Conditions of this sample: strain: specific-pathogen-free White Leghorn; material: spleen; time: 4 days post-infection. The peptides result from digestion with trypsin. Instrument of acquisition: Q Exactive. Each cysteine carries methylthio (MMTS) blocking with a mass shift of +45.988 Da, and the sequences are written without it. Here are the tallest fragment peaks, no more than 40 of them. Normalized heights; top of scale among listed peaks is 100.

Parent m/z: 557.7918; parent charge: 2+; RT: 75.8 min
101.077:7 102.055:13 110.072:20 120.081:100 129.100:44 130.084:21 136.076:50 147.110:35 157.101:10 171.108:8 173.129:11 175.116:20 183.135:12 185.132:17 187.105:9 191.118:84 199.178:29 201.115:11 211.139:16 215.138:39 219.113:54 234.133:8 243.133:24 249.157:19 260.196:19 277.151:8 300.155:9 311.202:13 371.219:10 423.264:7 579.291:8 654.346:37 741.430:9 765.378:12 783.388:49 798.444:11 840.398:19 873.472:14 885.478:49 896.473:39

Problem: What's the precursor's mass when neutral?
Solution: It is 1113.569 Da, since (m/z − 1.00728) × 2 gives that value.

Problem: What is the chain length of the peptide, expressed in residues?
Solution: Residue count: 10.

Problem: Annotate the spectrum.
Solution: 260.196 -> y2 +LK, 423.264 -> y3 +Y, 654.346 -> y6 +GSS, 783.388 -> y7 +E, 896.473 -> y8 +I, 219.113 -> b2 +AF, 130.084 -> y1-NH3, 765.378 -> y7-H2O, 191.118 -> a2, 215.138 -> internal IE-CO, 243.133 -> internal IE, 300.155 -> internal IEG, 102.055 -> immonium E, 120.081 -> immonium F, 136.076 -> immonium Y

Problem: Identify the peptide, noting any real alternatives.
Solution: AFIEGSSYLK
P(correct): 99%

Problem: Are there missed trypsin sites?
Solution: No.

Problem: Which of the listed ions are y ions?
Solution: y2, y3, y6, y7 and y8.

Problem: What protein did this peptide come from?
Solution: GTPase IMAP family member 8 (GIMAP8, A0A8V1ADB3), residues 911 to 920.

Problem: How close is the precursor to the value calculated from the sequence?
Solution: The expected m/z is 557.7926, making the error -1.4 ppm.